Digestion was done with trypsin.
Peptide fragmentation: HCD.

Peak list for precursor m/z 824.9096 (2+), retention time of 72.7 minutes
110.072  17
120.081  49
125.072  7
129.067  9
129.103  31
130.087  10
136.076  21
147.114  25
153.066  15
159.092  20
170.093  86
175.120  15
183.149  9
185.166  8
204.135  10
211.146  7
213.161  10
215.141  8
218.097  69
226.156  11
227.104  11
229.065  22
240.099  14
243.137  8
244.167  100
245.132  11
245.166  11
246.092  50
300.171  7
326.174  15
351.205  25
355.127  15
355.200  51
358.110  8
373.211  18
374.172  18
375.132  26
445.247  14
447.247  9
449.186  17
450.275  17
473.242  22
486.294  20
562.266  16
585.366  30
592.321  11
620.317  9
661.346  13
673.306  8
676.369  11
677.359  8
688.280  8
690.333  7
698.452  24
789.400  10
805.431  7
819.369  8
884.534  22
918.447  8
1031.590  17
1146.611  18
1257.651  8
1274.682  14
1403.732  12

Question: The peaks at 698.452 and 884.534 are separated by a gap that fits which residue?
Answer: Measured gap 186.082 versus residue mass 186.079: a match to tryptophan (W).

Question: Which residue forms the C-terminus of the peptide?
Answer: That is lysine (K).

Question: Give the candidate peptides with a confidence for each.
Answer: NMEQDFWLVIEPK
Posterior probability: 99%

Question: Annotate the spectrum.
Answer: 147.114 is y1+, 244.167 is y2+, 373.211 is y3+, 486.294 is y4+, 585.366 is y5+, 698.452 is y6+, 884.534 is y7+, 1031.590 is y8+, 1146.611 is y9+, 1274.682 is y10+, 1403.732 is y11+, 246.092 is b2+, 375.132 is b3+, 129.103 is y1-H2O+, 130.087 is y1-NH3+, 226.156 is y2-H2O+, 355.200 is y3-H2O+, 1257.651 is y10-NH3+, 229.065 is b2-NH3+, 358.110 is b3-NH3+, 218.097 is a2+, 185.166 is internal-LV-CO, 213.161 is internal-LV, 215.141 is internal-IE-CO, 227.104 is internal-EP, 243.137 is internal-IE, 300.171 is internal-WL, 449.186 is internal-DFW, 562.266 is internal-DFWL, 120.081 is Imm-F, 159.092 is Imm-W

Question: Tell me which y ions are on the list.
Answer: y1, y2, y3, y4, y5, y6, y7, y8, y9, y10 and y11.

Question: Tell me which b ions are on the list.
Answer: b2 and b3.

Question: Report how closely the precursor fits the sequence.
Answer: m/z calculated: 824.9056. Resulting error: +4.8 ppm.

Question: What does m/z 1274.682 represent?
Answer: The peak at m/z 1274.682 is y10+: the last 10 residues (QDFWLVIEPK), charge 1+.